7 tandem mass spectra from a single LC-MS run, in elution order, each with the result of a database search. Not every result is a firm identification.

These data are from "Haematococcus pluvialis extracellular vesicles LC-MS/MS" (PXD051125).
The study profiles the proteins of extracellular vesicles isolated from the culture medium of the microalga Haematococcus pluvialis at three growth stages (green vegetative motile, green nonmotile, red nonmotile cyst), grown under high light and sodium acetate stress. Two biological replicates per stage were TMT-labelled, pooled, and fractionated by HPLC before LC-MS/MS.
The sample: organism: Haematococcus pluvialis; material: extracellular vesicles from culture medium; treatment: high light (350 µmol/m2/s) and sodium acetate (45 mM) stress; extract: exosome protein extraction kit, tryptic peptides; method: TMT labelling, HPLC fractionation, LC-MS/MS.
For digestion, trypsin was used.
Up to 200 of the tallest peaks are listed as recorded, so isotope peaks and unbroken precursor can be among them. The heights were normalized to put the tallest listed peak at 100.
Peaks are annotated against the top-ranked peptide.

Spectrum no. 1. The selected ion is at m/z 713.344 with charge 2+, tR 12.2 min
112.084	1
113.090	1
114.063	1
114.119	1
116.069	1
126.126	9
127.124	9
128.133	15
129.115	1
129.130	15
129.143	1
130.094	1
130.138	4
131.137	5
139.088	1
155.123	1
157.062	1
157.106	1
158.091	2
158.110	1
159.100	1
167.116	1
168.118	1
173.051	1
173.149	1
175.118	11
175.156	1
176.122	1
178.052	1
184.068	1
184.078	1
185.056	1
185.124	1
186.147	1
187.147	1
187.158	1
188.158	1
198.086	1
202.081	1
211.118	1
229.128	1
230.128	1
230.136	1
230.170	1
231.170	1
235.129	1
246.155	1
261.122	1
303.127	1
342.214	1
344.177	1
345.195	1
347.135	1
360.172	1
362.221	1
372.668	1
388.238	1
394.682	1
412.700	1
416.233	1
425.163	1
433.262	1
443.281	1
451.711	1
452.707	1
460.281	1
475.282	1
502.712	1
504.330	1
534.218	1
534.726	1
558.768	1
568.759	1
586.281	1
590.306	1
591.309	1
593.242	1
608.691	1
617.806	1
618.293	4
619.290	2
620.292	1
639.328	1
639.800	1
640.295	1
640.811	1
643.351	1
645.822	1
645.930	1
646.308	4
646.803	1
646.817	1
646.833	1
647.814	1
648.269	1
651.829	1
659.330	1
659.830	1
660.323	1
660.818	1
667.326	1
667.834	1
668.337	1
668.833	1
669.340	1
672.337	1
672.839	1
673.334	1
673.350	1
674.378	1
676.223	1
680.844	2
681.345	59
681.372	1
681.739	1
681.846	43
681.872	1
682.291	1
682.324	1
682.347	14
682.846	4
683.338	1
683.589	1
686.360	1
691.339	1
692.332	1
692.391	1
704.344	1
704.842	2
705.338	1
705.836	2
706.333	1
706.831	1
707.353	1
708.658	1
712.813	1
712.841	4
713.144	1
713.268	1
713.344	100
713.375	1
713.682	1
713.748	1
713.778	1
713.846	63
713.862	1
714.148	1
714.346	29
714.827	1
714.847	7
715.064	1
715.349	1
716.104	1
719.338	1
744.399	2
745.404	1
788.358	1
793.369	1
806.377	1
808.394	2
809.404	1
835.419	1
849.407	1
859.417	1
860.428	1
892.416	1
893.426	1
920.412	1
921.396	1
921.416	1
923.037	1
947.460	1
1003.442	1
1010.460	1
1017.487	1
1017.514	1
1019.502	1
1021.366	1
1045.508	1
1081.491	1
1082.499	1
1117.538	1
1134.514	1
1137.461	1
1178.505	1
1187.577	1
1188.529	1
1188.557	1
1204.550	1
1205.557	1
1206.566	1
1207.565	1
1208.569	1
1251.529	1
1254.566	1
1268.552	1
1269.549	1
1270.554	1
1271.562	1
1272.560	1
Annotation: 175.118 y1 +R | 246.155 y2 +A | 707.353 y6 | 808.394 y7 +T | 1010.460 y9 +SD | 1081.491 y10 +A | 345.195 b1 +[TMT6plex]-D | 416.233 b2 +A | 618.293 b4 +SD | 719.338 b5 +T | 806.377 b6 +S | 920.412 b7 +N | 157.106 y1-H2O | 158.091 y1-NH3 | 229.128 y2-NH3 | 342.214 y3-NH3 | 643.351 y6-CH4SO | 744.399 y7-CH4SO | 1017.487 y10-CH4SO | 788.358 b6-H2O | 1003.442 b8-CH4SO | 1187.577 b10-CH4SO | 388.238 a2 | 691.339 a5 | 892.416 a7 | 681.345 precursor-CH4SO(2+) | 704.344 precursor-H2O(2+) | 713.344 precursor(2+) | 303.127 internal TSN | 230.170 whole tag | 126.126 tag reporter | 127.124 tag reporter | 128.133 tag reporter | 129.130 tag reporter | 129.143 tag reporter | 130.138 tag reporter | 131.137 tag reporter | 158.110 y1-H2O+i | 176.122 y1+i | 619.290 b4+i | 620.292 b4+2i | 681.846 precursor-CH4SO(2+)+i | 704.842 precursor-H2O(2+)+i | 705.338 precursor-H2O(2+)+2i | 705.836 precursor-H2O(2+)+3i | 745.404 y7-CH4SO+i | 809.404 y7+i | 893.426 a7+i | 921.416 b7+i
Interpretation: [TMT6plex]-DASDTSNM[Oxidation]LAR
How sure: confident, 99%

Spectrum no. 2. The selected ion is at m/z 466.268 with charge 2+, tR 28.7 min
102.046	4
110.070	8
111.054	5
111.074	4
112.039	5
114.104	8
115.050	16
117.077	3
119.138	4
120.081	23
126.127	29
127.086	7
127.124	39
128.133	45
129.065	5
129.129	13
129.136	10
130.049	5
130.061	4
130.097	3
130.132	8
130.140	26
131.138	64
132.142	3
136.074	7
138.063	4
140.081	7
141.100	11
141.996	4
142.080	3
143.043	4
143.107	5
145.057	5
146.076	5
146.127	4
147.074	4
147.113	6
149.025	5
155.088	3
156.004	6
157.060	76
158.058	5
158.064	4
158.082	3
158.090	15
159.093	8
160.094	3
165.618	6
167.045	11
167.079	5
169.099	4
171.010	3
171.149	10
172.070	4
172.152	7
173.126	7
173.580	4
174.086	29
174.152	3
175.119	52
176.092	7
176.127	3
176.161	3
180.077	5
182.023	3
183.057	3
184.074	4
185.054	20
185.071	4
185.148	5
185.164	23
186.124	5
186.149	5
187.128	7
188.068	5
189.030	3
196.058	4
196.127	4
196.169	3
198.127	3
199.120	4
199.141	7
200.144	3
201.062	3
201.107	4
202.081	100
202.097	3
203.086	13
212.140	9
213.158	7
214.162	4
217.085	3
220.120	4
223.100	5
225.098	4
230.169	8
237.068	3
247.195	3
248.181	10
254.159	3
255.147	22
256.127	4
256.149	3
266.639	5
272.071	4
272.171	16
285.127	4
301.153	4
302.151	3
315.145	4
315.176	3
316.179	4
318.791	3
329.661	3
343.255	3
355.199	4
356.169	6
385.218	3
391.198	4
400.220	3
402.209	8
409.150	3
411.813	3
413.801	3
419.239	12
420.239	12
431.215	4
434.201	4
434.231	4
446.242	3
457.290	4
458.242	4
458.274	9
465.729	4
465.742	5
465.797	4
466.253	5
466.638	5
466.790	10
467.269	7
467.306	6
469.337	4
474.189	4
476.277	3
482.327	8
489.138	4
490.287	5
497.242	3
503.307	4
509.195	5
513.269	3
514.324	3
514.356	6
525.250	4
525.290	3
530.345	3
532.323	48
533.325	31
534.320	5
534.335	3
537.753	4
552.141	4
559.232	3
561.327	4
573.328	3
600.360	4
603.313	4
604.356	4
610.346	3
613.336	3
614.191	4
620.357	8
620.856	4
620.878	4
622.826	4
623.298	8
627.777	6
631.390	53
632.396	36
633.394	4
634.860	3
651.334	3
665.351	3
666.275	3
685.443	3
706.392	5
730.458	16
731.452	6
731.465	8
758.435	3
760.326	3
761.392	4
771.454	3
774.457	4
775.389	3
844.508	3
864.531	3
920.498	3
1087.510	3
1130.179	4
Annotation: 175.119 y1 +R | 272.171 y2 +P | 419.239 y3 +F | 532.323 y4 +L | 631.390 y5 +V | 730.458 y6 +V | 844.508 y7 +N | 202.081 b2 +SN | 301.153 b3 +V | 400.220 b4 +V | 158.090 y1-NH3 | 254.159 y2-H2O | 255.147 y2-NH3 | 402.209 y3-NH3 | 185.054 b2-NH3 | 174.086 a2 | 171.149 internal VV-CO | 185.164 internal VL-CO | 199.141 internal VV | 213.158 internal VL | 120.081 imm(F) | 126.127 tag reporter | 127.124 tag reporter | 128.133 tag reporter | 129.129 tag reporter | 129.136 tag reporter | 130.132 tag reporter | 130.140 tag reporter | 131.138 tag reporter | 132.142 tag reporter+i | 203.086 b2+i | 256.149 y2-NH3+i | 533.325 y4+i | 632.396 y5+i | 633.394 y5+2i | 731.465 y6+i
Interpretation: SNVVLFPR
How sure: confident, 99%

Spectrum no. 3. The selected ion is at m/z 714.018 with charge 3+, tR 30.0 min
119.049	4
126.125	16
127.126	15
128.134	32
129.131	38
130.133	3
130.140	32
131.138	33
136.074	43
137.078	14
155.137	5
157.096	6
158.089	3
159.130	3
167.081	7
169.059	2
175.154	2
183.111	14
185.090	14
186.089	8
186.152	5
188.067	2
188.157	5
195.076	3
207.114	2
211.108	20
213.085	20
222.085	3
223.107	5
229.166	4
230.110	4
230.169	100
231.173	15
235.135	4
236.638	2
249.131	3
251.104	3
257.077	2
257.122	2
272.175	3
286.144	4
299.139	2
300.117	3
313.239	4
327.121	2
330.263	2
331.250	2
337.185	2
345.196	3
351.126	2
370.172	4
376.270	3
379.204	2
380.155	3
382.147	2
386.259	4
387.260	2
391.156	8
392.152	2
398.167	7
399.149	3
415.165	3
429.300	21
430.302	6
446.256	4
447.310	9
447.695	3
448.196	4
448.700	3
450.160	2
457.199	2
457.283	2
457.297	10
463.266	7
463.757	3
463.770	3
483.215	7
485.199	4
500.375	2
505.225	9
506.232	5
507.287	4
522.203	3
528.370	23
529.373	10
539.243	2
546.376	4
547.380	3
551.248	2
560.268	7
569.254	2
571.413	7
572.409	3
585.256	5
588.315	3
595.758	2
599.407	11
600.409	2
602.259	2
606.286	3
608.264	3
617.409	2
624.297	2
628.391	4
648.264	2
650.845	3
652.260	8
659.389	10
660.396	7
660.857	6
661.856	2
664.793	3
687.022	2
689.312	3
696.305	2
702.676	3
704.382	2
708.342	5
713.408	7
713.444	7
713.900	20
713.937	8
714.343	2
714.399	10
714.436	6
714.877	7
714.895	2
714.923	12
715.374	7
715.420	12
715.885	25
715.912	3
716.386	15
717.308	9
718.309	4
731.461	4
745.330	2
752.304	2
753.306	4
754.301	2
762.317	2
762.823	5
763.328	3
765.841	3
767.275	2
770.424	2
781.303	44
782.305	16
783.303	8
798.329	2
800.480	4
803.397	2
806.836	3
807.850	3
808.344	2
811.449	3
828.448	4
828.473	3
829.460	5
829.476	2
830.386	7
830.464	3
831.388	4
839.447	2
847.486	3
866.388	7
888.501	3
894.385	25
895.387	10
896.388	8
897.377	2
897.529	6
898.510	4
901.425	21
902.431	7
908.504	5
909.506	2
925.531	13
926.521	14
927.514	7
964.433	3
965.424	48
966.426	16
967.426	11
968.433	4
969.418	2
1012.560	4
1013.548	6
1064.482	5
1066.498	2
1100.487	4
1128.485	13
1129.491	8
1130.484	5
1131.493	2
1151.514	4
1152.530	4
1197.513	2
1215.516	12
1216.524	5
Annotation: 376.270 y1 +K[TMT6plex] | 447.310 y2 +A | 546.376 y3 +V | 617.409 y4 +A | 731.461 y5 +N | 828.473 y6 +D[Dehydrated] | 925.531 y7 +P | 463.266 y7(2+) | 1012.560 y8 +S | 588.315 y9(2+) +Y | 345.196 b1 +[TMT6plex]-D | 505.225 b2 +C[Carbamidomethyl] | 652.260 b3 +M[Oxidation] | 781.303 b4 +E | 894.385 b5 +L | 965.424 b6 +A | 1128.485 b7 +Y | 1215.516 b8 +S | 429.300 y2-H2O | 528.370 y3-H2O | 599.407 y4-H2O | 811.449 y6-NH3 | 908.504 y7-NH3 | 717.308 b4-CH4SO | 830.386 b5-CH4SO | 901.425 b6-CH4SO | 1064.482 b7-CH4SO | 1151.514 b8-CH4SO | 1197.513 b8-H2O | 753.306 a4 | 866.388 a5 | 1100.487 a7 | 708.342 precursor-NH3(3+) | 380.155 internal PD[Dehydrated]NA | 136.074 imm(Y) | 230.169 whole tag | 126.125 tag reporter | 127.126 tag reporter | 128.134 tag reporter | 129.131 tag reporter | 130.133 tag reporter | 130.140 tag reporter | 131.138 tag reporter | 231.173 whole tag+i | 430.302 y2-H2O+i | 463.770 y7(2+)+i | 506.232 b2+i | 529.373 y3-H2O+i | 600.409 y4-H2O+i | 718.309 b4-CH4SO+i | 782.305 b4+i | 783.303 b4+2i | 829.476 y6+i | 831.388 b5-CH4SO+i | 895.387 b5+i | 896.388 b5+2i | 902.431 b6-CH4SO+i | 909.506 y7-NH3+i | 966.426 b6+i | 967.426 b6+2i | 968.433 b6+3i | 1129.491 b7+i | 1216.524 b8+i
Interpretation: [TMT6plex]-DC[Carbamidomethyl]M[Oxidation]ELAYSPD[Dehydrated]NAVAK[TMT6plex]
How sure: tentative, 60%

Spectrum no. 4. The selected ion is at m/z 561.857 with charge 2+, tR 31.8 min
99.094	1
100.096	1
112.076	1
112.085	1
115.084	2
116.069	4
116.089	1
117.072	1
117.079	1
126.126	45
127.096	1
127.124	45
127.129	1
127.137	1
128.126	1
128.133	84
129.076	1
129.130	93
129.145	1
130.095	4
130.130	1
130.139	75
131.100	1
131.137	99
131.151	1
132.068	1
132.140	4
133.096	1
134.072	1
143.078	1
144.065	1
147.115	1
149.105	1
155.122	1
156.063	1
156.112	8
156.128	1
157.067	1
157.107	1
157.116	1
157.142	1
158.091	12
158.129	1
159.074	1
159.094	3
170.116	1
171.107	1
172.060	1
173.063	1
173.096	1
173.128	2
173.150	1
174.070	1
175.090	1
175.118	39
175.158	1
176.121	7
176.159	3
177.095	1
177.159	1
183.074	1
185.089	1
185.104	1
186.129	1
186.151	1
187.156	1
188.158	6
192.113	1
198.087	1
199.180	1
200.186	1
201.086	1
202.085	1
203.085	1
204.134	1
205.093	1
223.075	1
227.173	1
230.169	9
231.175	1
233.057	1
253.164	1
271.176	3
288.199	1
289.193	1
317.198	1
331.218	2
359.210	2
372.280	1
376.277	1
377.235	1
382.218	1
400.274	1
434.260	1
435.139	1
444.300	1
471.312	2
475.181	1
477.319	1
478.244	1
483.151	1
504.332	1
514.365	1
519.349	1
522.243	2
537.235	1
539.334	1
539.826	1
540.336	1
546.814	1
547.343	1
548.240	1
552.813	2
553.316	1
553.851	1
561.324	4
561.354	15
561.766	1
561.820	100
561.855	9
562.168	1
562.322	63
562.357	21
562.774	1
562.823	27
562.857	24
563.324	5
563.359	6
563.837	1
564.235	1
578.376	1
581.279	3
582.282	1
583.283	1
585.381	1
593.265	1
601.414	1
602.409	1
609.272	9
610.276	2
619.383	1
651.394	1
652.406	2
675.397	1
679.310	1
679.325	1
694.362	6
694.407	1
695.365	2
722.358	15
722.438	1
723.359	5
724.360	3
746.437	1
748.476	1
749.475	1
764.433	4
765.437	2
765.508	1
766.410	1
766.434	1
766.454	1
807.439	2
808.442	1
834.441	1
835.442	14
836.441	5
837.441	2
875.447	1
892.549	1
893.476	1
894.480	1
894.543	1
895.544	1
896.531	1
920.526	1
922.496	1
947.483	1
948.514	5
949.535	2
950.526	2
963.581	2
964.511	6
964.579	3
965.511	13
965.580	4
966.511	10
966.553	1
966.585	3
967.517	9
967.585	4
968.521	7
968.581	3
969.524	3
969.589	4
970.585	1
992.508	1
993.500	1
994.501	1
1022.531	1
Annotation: 376.277 y1 +K[TMT6plex] | 504.332 y3 +GA | 651.394 y4 +F | 722.438 y5 +A | 400.274 b2 +[TMT6plex]-GL | 471.312 b3 +A | 675.397 b5 +FG | 746.437 b6 +A | 372.280 a2 | 561.354 precursor(2+) | 230.169 whole tag | 126.126 tag reporter | 127.124 tag reporter | 127.129 tag reporter | 127.137 tag reporter | 128.126 tag reporter | 128.133 tag reporter | 129.130 tag reporter | 129.145 tag reporter | 130.130 tag reporter | 130.139 tag reporter | 131.137 tag reporter | 131.151 tag reporter | 132.140 tag reporter+i | 561.855 precursor(2+)+i
Interpretation: [TMT6plex]-GLAFGAK[TMT6plex] selected as M+1
How sure: tentative, 50%

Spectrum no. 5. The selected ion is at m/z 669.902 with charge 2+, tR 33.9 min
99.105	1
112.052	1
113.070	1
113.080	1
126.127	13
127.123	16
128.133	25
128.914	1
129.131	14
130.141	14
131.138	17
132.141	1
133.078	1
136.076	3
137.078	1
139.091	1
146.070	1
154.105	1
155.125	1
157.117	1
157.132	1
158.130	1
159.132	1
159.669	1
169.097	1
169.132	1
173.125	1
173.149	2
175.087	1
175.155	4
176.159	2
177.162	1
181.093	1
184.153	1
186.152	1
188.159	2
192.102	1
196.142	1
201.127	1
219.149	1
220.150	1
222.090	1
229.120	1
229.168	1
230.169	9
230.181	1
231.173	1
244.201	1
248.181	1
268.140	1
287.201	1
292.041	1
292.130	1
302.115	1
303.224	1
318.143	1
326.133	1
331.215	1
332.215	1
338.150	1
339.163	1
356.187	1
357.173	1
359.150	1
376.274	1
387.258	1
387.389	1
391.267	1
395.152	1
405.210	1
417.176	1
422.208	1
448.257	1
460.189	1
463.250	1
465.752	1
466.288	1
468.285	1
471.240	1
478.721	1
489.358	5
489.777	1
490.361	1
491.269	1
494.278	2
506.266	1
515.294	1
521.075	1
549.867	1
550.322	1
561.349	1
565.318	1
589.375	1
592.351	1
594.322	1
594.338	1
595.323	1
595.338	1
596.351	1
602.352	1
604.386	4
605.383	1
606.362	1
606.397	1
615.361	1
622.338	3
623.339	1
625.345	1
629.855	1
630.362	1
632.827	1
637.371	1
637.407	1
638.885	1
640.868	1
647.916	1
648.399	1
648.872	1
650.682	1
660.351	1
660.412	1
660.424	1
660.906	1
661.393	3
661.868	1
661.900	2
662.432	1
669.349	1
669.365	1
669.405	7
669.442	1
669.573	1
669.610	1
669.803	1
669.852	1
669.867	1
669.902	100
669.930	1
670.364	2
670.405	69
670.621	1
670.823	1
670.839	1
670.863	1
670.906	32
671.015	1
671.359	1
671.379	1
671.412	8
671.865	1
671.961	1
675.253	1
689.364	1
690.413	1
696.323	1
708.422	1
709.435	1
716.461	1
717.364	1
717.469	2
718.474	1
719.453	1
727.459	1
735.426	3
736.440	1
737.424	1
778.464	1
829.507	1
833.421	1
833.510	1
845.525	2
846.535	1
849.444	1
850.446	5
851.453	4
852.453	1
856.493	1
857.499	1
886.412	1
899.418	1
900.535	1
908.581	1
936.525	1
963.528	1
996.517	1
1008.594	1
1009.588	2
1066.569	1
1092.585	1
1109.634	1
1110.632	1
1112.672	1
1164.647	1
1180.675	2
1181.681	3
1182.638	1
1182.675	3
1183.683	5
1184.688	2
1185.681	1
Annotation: 376.274 y1 +K[TMT6plex] | 489.358 y2 +L | 604.386 y3 +D | 717.469 y4 +I | 845.525 y5 +Q | 1008.594 y6 +Y | 331.215 b1 +[TMT6plex]-T | 494.278 b2 +Y | 622.338 b3 +Q | 735.426 b4 +I | 850.446 b5 +D | 963.528 b6 +L | 833.421 b5-NH3 | 303.224 a1 | 466.288 a2 | 594.338 a3 | 661.393 precursor-NH3(2+) | 669.902 precursor(2+) | 357.173 internal QID | 405.210 internal YQI | 136.076 imm(Y) | 230.169 whole tag | 126.127 tag reporter | 127.123 tag reporter | 128.133 tag reporter | 129.131 tag reporter | 130.141 tag reporter | 131.138 tag reporter | 132.141 tag reporter+i | 137.078 imm(Y)+i | 231.173 whole tag+i | 332.215 b1+i | 490.361 y2+i | 595.338 a3+i | 605.383 y3+i | 623.339 b3+i | 661.900 precursor-NH3(2+)+i | 670.405 precursor(2+)+i | 718.474 y4+i | 846.535 y5+i | 851.453 b5+i | 852.453 b5+2i
Interpretation: [TMT6plex]-TYQIDLK[TMT6plex]
How sure: confident, 99%

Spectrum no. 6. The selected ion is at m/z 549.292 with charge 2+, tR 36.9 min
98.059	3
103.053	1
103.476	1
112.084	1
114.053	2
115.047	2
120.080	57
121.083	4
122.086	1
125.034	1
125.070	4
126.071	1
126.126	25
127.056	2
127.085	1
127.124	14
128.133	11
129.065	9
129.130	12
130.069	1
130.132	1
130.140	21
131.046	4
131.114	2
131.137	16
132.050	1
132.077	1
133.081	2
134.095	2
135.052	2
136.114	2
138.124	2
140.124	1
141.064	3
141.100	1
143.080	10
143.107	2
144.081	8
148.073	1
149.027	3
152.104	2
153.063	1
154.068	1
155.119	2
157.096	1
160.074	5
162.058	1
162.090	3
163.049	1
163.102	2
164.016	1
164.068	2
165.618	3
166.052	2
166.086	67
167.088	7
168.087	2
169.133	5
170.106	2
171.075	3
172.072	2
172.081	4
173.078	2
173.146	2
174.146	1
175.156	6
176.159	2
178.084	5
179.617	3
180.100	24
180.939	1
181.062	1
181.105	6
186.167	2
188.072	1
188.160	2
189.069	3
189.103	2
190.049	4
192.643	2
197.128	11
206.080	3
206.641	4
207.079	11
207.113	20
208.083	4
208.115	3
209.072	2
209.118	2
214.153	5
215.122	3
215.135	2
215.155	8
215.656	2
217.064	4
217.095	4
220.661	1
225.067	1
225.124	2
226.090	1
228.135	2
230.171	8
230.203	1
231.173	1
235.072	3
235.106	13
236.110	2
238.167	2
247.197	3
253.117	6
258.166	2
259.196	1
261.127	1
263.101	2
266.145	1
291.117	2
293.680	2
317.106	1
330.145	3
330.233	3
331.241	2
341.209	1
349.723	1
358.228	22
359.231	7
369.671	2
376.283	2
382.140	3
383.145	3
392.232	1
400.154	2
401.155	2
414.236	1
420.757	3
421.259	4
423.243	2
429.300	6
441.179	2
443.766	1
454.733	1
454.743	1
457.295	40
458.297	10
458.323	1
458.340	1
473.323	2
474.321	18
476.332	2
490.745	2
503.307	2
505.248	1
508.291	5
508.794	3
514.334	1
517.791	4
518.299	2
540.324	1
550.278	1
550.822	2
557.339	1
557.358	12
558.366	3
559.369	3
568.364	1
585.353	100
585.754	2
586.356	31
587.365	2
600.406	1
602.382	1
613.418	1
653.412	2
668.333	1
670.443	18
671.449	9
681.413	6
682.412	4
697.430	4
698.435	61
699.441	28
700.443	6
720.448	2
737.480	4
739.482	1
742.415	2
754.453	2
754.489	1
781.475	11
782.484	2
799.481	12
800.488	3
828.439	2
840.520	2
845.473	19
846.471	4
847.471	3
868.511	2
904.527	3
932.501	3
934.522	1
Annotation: 166.086 y1 +F | 253.117 y2 +S | 400.154 y3 +M[Oxidation] | 358.228 b1 +[TMT6plex]-Q | 457.295 b2 +V | 585.353 b3 +Q | 698.435 b4 +I | 845.473 b5 +M[Oxidation] | 932.501 b6 +S | 235.106 y2-H2O | 382.140 y3-H2O | 681.413 b4-NH3 | 781.475 b5-CH4SO | 828.439 b5-NH3 | 868.511 b6-CH4SO | 330.233 a1 | 429.300 a2 | 557.358 a3 | 670.443 a4 | 207.079 internal M[Oxidation]S-CO | 217.064 internal M[Oxidation]S-H2O | 228.135 internal VQ | 235.072 internal M[Oxidation]S | 261.127 internal IM[Oxidation] | 120.080 imm(F) | 230.171 whole tag | 126.126 tag reporter | 127.124 tag reporter | 128.133 tag reporter | 129.130 tag reporter | 130.132 tag reporter | 130.140 tag reporter | 131.137 tag reporter | 121.083 imm(F)+i | 167.088 y1+i | 208.083 internal M[Oxidation]S-CO+i | 231.173 whole tag+i | 236.110 y2-H2O+i | 359.231 b1+i | 458.297 b2+i | 558.366 a3+i | 586.356 b3+i | 671.449 a4+i | 682.412 b4-NH3+i | 699.441 b4+i | 700.443 b4+2i | 782.484 b5-CH4SO+i | 846.471 b5+i | 847.471 b5+2i
Interpretation: [TMT6plex]-QVQIM[Oxidation]SF
How sure: confident, 99%

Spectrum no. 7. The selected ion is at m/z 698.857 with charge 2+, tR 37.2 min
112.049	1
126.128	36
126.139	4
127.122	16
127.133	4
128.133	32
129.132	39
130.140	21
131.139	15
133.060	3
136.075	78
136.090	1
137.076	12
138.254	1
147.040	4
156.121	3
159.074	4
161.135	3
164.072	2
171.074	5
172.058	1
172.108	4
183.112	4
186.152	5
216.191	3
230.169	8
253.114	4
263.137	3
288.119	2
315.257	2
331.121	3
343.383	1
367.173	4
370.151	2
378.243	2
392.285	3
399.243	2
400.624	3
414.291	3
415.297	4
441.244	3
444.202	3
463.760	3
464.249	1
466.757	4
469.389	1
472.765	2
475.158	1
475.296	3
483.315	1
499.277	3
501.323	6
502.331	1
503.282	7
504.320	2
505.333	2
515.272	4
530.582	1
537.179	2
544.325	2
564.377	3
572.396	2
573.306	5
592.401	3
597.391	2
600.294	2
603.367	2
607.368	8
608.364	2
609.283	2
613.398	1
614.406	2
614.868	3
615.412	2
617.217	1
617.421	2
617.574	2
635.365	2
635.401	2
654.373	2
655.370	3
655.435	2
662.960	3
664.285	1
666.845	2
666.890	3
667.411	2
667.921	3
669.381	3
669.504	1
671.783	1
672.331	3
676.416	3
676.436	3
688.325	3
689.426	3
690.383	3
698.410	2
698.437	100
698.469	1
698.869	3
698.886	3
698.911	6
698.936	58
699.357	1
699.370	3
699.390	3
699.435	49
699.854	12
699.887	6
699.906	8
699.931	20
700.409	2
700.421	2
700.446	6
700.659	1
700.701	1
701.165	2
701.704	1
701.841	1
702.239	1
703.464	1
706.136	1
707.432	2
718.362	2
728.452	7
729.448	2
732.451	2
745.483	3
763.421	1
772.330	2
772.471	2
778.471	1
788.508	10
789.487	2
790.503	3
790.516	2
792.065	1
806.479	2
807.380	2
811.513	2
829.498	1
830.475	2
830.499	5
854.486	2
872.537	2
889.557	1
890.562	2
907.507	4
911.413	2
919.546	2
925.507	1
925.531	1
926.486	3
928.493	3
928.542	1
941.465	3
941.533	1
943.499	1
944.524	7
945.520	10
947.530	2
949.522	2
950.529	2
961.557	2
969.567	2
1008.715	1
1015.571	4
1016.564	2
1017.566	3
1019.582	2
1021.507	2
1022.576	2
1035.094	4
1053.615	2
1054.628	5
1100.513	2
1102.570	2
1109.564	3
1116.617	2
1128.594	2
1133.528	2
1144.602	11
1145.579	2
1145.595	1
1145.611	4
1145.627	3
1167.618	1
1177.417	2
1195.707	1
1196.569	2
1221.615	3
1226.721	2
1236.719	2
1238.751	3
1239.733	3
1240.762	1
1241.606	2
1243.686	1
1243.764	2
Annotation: 414.291 b2 +[TMT6plex]-LA | 501.323 b3 +S | 614.406 b4 +I | 728.452 b5 +N | 829.498 b6 +T | 944.524 b7 +D | 1144.602 b9 +AE | 483.315 b3-H2O | 315.257 a1 | 288.119 internal TDA | 136.075 imm(Y) | 230.169 whole tag | 126.128 tag reporter | 127.122 tag reporter | 127.133 tag reporter | 128.133 tag reporter | 129.132 tag reporter | 130.140 tag reporter | 131.139 tag reporter | 137.076 imm(Y)+i | 502.331 b3+i | 615.412 b4+i | 1145.611 b9+i
Interpretation: [TMT6plex]-LASINTDAEYA
How sure: leaning, 75%